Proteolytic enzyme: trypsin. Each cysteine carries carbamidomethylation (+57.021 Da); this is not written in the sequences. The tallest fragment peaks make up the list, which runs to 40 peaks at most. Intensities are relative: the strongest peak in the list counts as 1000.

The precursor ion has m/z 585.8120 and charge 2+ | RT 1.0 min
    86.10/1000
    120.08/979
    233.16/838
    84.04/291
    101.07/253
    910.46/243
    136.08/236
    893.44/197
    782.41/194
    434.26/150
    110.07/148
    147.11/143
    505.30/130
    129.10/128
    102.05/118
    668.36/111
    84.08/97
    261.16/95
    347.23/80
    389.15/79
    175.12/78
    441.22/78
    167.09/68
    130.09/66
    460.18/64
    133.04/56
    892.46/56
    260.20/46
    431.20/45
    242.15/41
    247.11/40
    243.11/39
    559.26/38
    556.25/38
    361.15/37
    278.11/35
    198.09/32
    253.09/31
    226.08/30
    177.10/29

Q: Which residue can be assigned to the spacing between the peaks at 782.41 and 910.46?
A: Difference 128.05, in line with glutamine (Q) (residue mass 128.06).

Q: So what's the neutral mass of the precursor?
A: Using (m/z − 1.00728) × 2, the mass is 1169.609 Da.

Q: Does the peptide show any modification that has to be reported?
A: None.

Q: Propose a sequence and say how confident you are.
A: {"FIQNYASSLK": 0.99}

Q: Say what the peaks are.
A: y1 at 147.11, y2 at 260.20, y3 at 347.23, y4 at 434.26, y5 at 505.30, y6 at 668.36, y7 at 782.41, y8 at 910.46, b2 at 261.16, y1-H2O at 129.10, y1-NH3 at 130.09, y8-H2O at 892.46, y8-NH3 at 893.44, a2 at 233.16, internal IQ at 242.15, internal QN at 243.11, internal NY at 278.11, immonium Q-NH3 at 84.04, immonium K-NH3 at 84.08, immonium L/I at 86.10, immonium Q at 101.07, immonium F at 120.08, immonium Y at 136.08

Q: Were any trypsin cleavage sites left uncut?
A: Missed sites: 0.

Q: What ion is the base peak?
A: Ion immonium L/I is the peak at m/z 86.10: the immonium ion of leucine or isoleucine.

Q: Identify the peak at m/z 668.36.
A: m/z 668.36 is due to y6, that is, the last 6 residues (YASSLK), charge 1+.

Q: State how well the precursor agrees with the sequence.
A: The deviation from the calculated m/z of 585.8113 is +1.2 ppm.